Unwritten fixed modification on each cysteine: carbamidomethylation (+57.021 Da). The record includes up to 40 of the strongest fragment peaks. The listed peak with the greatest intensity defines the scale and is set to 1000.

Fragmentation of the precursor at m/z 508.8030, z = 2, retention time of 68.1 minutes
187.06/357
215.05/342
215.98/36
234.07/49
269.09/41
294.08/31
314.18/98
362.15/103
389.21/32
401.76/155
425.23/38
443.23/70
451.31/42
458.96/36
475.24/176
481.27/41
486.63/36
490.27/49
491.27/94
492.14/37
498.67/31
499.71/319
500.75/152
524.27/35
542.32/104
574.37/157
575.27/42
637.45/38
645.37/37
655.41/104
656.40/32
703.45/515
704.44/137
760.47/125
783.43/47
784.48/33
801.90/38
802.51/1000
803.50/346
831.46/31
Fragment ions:
ion	m/z
y2 +SK	234.07
y3 +Q	362.15
y4 +L	475.24
y5 +V	574.37
y6 +E	703.45
y7 +V	802.51
y7++	401.76
b2 +TL	215.05
b3 +V	314.18
b4 +E	443.23
b5 +V	542.32
b6 +L	655.41
b7 +Q	783.43
b4-H2O	425.23
b5-H2O	524.27
b6-H2O	637.45
a2	187.06
parent-H2O++	499.71
y5 isotope	575.27
b6 isotope	656.40
y6 isotope	704.44
y7 isotope	803.50
Sequence: TLVEVLQSK [0.99]
Chemical formula: C45H81N11O15; Calculated monoisotopic mass: 1015.5914 Da; Precursor mass error: +0.1 ppm; Bond coverage: 6 of 8; Protein's organism: Thermaerobacillus caldiproteolyticus; Measured neutral mass: 1015.591 Da; Stretches of unproven order: T1-L2, S8-K9

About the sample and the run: The sample originates from Thermaerobacillus caldiproteolyticus. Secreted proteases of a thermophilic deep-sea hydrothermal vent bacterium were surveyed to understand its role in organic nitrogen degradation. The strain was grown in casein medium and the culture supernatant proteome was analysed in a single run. The sample: strain: 1A02591; material: culture supernatant (secretome); medium: casein medium (0.3% casein, 0.2% yeast extract, artificial seawater, pH 7.5); time: 12 h growth at 55°C; extract: TCA/acetone precipitated proteins, trypsin digest; genome: JAEILW000000000. The protease here was trypsin. Spectra were recorded on LTQ Orbitrap Elite using CID fragmentation. Fragments were measured at unit resolution, so match them within 0.5 m/z.